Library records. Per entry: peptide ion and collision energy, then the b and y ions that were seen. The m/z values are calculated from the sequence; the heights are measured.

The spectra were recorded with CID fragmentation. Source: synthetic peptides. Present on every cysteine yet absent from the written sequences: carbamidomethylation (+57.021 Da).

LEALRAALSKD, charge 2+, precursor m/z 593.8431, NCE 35
pic 527.324 intensité 100 b10++
pic 838.515 intensité 90 b8
pic 925.547 intensité 78 b9
pic 537.301 intensité 46 y10++
pic 472.780 intensité 38 y9++
pic 725.430 intensité 38 b7
pic 349.172 intensité 22 y3
pic 944.552 intensité 18 y9
pic 462.256 intensité 14 y4
pic 243.134 intensité 10 b2
pic 262.140 intensité 10 y2
pic 314.171 intensité 10 b3
pic 463.277 intensité 10 b9++
pic 583.356 intensité 10 b5
pic 760.431 intensité 10 y7
pic 427.255 intensité 8 b4
pic 533.293 intensité 8 y5
pic 654.393 intensité 8 b6
pic 873.515 intensité 6 y8
pic 419.761 intensité 4 b8++
pic 604.330 intensité 4 y6
pic 437.261 intensité 2 y8++

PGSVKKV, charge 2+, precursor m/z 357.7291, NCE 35
pic 299.190 intensité 100 b6++
pic 617.398 intensité 33 y6
pic 246.181 intensité 27 y2
pic 469.277 intensité 23 b5
pic 560.377 intensité 20 y5
pic 341.182 intensité 18 b4
pic 597.372 intensité 15 b6
pic 155.081 intensité 12 b2
pic 309.203 intensité 7 y6++
pic 374.276 intensité 7 y3
pic 242.114 intensité 6 b3
pic 118.086 intensité 5 y1
pic 280.692 intensité 5 y5++
pic 473.345 intensité 4 y4

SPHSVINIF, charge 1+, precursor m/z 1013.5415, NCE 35
pic 829.457 intensité 100 y7
pic 848.462 intensité 59 b8
pic 735.378 intensité 9 b7
pic 621.336 intensité 8 b6
pic 508.251 intensité 4 b5
pic 692.398 intensité 2 y6
pic 409.183 intensité 1 b4

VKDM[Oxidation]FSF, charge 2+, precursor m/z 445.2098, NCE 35
pic 724.333 intensité 100 b6
pic 166.086 intensité 53 y1
pic 662.249 intensité 40 y5
pic 637.301 intensité 35 b5
pic 253.118 intensité 27 y2
pic 362.670 intensité 22 b6++
pic 228.171 intensité 21 b2
pic 790.344 intensité 16 y6
pic 400.187 intensité 14 y3
pic 490.233 intensité 14 b4
pic 395.676 intensité 4 y6++
pic 343.198 intensité 2 b3
pic 547.222 intensité 2 y4

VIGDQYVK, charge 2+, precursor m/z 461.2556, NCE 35
pic 709.352 intensité 100 y6
pic 213.160 intensité 23 b2
pic 411.721 intensité 5 y7++
pic 822.436 intensité 4 y7
pic 775.398 intensité 3 b7
pic 537.303 intensité 2 y4
pic 652.330 intensité 2 y5
pic 385.208 intensité 1 b4

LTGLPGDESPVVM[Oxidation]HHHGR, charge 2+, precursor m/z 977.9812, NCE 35
pic 785.863 intensité 100 y14++
pic 870.915 intensité 39 y16++
pic 1570.718 intensité 30 y14
pic 1301.617 intensité 27 y11
pic 643.317 intensité 24 y5
pic 1085.542 intensité 24 y9
pic 1172.574 intensité 21 y10
pic 506.258 intensité 18 y4
pic 889.421 intensité 18 y7
pic 369.199 intensité 15 y3
pic 651.312 intensité 15 y11++
pic 790.353 intensité 15 y6
pic 890.925 intensité 15 b17++
pic 921.439 intensité 15 y17++
pic 654.346 intensité 12 b7
pic 842.405 intensité 12 y15++
pic 870.420 intensité 12 b9
pic 1449.704 intensité 9 b14
pic 586.791 intensité 6 y10++
pic 783.388 intensité 6 b8
pic 862.415 intensité 6 b16++
pic 1066.542 intensité 6 b11
pic 1165.610 intensité 6 b12
pic 1473.665 intensité 6 y13
pic 1586.763 intensité 6 b15
pic 385.245 intensité 3 b4
pic 708.826 intensité 3 y12++
pic 737.336 intensité 3 y13++
pic 793.885 intensité 3 b15++
pic 967.473 intensité 3 b10
pic 1416.644 intensité 3 y12
pic 1683.802 intensité 3 y15

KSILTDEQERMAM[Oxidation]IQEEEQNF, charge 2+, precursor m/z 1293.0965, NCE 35
pic 1210.557 intensité 100 b20++
pic 1662.819 intensité 67 b14
pic 1153.536 intensité 54 b19++
pic 1402.699 intensité 50 b12
pic 1089.506 intensité 42 b18++
pic 1927.816 intensité 38 y15
pic 658.377 intensité 33 b6
pic 1790.878 intensité 33 b15
pic 1024.985 intensité 29 b17++
pic 1549.735 intensité 29 b13
pic 923.374 intensité 21 y7
pic 1200.622 intensité 21 b10
pic 1331.662 intensité 21 b11
pic 1044.521 intensité 17 b9
pic 1541.672 intensité 17 y12
pic 1919.920 intensité 17 b16
pic 960.464 intensité 12 b16++
pic 1036.458 intensité 12 y8
pic 1229.049 intensité 12 y20++
pic 787.420 intensité 8 b7
pic 895.942 intensité 8 b15++
pic 915.478 intensité 8 b8
pic 1183.494 intensité 8 y9
pic 1254.531 intensité 8 y10
pic 1385.571 intensité 8 y11
pic 1670.715 intensité 8 y13
pic 1798.773 intensité 8 y14
pic 795.316 intensité 4 y6
pic 1128.991 intensité 4 y18++

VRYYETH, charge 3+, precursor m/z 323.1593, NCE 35
pic 434.701 intensité 100 y6++
pic 386.167 intensité 92 y3
pic 356.177 intensité 65 b5++
pic 257.124 intensité 38 y2
pic 256.177 intensité 30 b2
pic 419.240 intensité 24 b3
pic 275.119 intensité 16 y4++
pic 156.077 intensité 11 y1
pic 291.655 intensité 11 b4++
pic 549.230 intensité 8 y4
pic 582.303 intensité 8 b4

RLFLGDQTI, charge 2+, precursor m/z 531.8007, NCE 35
pic 466.253 intensité 100 b8++
pic 931.500 intensité 48 b8
pic 417.261 intensité 31 b3
pic 646.341 intensité 25 y6
pic 830.452 intensité 23 b7
pic 233.150 intensité 19 y2
pic 587.366 intensité 11 b5
pic 702.393 intensité 11 b6
pic 270.192 intensité 6 b2
pic 361.208 intensité 5 y3
pic 415.730 intensité 5 b7++
pic 351.700 intensité 4 b6++
pic 793.409 intensité 4 y7
pic 476.235 intensité 2 y4
pic 294.187 intensité 1 b5++

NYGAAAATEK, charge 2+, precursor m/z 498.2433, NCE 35
pic 718.373 intensité 100 y8
pic 278.114 intensité 29 b2
pic 590.314 intensité 25 y6
pic 406.172 intensité 12 b4
pic 519.277 intensité 11 y5
pic 720.331 intensité 11 b8
pic 335.135 intensité 9 b3
pic 661.352 intensité 9 y7
pic 477.209 intensité 8 b5
pic 441.222 intensité 6 y9++
pic 448.240 intensité 6 y4
pic 377.203 intensité 4 y3
pic 548.246 intensité 2 b6
pic 619.283 intensité 1 b7
pic 849.374 intensité 1 b9

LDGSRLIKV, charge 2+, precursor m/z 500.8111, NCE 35
pic 386.756 intensité 100 y7++
pic 755.441 intensité 84 b7
pic 442.272 intensité 24 b8++
pic 246.181 intensité 17 y2
pic 444.269 intensité 17 y8++
pic 772.504 intensité 15 y7
pic 229.118 intensité 12 b2
pic 472.349 intensité 10 y4
pic 378.224 intensité 9 b7++
pic 642.357 intensité 9 b6
pic 883.536 intensité 6 b8
pic 887.531 intensité 5 y8
pic 529.273 intensité 3 b5
pic 359.265 intensité 2 y3
pic 628.450 intensité 2 y5
pic 715.482 intensité 2 y6
pic 286.140 intensité 1 b3

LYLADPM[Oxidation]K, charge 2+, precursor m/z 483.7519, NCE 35
pic 690.349 intensité 100 y6
pic 277.155 intensité 43 b2
pic 577.265 intensité 35 y5
pic 391.201 intensité 19 y3
pic 390.239 intensité 14 b3
pic 576.303 intensité 11 b5
pic 506.228 intensité 9 y4
pic 461.276 intensité 6 b4
pic 345.678 intensité 4 y6++
pic 853.412 intensité 4 y7
pic 427.210 intensité 2 y7++
pic 820.391 intensité 2 b7

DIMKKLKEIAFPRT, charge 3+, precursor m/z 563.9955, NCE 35
pic 731.434 intensité 100 y12++
pic 591.325 intensité 68 y5
pic 520.288 intensité 46 y4
pic 665.914 intensité 43 y11++
pic 704.409 intensité 34 y6
pic 488.254 intensité 31 b4
pic 833.452 intensité 29 y7
pic 585.849 intensité 26 b10++
pic 550.331 intensité 25 b9++
pic 373.219 intensité 23 y3
pic 429.267 intensité 23 b7++
pic 601.866 intensité 18 y10++
pic 659.384 intensité 11 b11++
pic 729.433 intensité 10 b6
pic 229.118 intensité 9 b2
pic 481.277 intensité 8 y8++
pic 493.789 intensité 8 b8++
pic 537.819 intensité 5 y9++
pic 785.961 intensité 5 b13++
pic 260.648 intensité 4 y4++
pic 616.349 intensité 4 b5
pic 857.528 intensité 4 b7
pic 787.976 intensité 3 y13++
pic 961.547 intensité 3 y8
pic 360.159 intensité 2 b3
pic 986.570 intensité 2 b8
pic 1074.631 intensité 2 y9